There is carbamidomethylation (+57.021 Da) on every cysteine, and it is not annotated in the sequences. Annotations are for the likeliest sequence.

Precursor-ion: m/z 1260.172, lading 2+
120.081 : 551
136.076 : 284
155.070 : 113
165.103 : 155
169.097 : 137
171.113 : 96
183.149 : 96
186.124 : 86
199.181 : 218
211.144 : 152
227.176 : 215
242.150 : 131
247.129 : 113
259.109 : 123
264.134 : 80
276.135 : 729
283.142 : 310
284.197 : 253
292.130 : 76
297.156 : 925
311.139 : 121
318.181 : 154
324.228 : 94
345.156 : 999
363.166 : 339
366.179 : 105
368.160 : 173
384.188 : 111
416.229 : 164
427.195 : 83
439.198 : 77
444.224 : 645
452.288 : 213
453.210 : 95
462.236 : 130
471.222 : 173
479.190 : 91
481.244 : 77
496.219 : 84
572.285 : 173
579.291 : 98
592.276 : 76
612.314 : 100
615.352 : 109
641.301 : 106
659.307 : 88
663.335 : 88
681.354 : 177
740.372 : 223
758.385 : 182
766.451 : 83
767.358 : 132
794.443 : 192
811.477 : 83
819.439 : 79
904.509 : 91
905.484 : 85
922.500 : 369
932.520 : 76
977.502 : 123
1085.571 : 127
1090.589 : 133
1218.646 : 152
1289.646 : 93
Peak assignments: 247.129 = y2; 276.135 = b2; 363.166 = b3; 462.236 = b4; 758.385 = b7; 259.109 = b2-NH3; 345.156 = b3-H2O; 444.224 = b4-H2O; 612.314 = b6-H2O; 740.372 = b7-H2O; 283.142 = int QPG; 284.197 = int GIL; 297.156 = int PAQ; 318.181 = int FGI; 324.228 = int PLL; 368.160 = int YFG; 384.188 = int PGQT; 439.198 = int QYF; 452.288 = int PLLQ; 471.222 = int PGQTS; 481.244 = int YFGI; 496.219 = int QYFG; 579.291 = int PAQPGQ; 615.352 = int PLLQY; 120.081 = immonium F; 136.076 = immonium Y
Plausible peptides: {"FQSVPAQPGQTSPLLQYFGILLD": 0.60}
Precursor neutral mass: 2518.329 Da

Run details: The sample was prepared from Homo sapiens. Experimental condition: strain: MDA-MB-468; material: cell lysate; extract: anti-Flag immunopurification, on-bead digest. Proteins were digested with trypsin. Instrument and fragmentation method: Q Exactive Plus, HCD.